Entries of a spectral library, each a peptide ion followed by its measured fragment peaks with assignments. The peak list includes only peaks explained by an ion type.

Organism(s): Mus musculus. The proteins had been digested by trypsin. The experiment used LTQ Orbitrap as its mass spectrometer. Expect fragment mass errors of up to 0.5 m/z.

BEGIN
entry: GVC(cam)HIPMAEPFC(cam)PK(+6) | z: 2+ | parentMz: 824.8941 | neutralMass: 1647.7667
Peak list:
454.09(3) b4
455.19(1) b4 iso1
539.10(12) a5 or y4-18
567.15(55) b5
654.20(11) y5
655.11(1) y5 iso1
666.91(3) y11^2+
746.83(4) y12^2+
866.28(3) b8
995.28(8) b9
996.39(3) b9 iso1
1082.27(100) y9
1083.31(40) y9 iso1
1195.46(5) y10
1196.48(3) y10 iso1
END
Chance of being right: 99%

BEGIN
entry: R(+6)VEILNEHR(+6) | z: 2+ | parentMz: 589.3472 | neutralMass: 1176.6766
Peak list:
318.30(57) y2
391.28(13) b3
580.00(80) precursor-18^2+
731.35(10) b6
787.25(13) y6
832.39(22) a7
843.45(7) b7-17
860.33(100) b7
861.43(31) b7 iso1
916.42(6) y7
980.31(9) b8-17
997.36(34) b8
998.41(8) b8 iso1
1015.61(11) y8
END
Chance of being right: 95%